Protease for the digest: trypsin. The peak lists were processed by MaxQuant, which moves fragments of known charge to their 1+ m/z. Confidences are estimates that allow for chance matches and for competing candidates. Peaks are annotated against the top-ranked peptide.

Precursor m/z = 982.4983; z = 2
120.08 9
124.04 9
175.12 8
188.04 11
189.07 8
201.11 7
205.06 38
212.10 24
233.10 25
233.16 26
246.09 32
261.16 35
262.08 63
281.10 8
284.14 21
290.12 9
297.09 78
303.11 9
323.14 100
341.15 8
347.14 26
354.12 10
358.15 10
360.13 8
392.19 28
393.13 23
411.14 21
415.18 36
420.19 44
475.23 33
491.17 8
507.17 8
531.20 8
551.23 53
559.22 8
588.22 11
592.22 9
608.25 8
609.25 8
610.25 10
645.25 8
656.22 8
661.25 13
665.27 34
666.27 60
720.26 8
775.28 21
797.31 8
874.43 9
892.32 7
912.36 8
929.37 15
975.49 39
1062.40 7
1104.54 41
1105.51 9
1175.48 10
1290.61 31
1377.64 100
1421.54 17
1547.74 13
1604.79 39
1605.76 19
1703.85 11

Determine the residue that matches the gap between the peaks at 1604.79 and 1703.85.
Subtraction gives 99.06, which matches the residue mass of valine (V) (99.07).

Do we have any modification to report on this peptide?
No, none to report.

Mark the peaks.
120.08 is imm. F, 175.12 is y1, 233.16 is a2, 261.16 is b2, 874.43 is y7, 975.49 is y8, 1104.54 is y9, 1290.61 is y10, 1377.64 is y11, 1547.74 is y13, 1604.79 is y14, 1703.85 is y15

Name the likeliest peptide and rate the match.
  LFVGGLSWETSQENLQR (0.99)

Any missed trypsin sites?
Zero missed sites.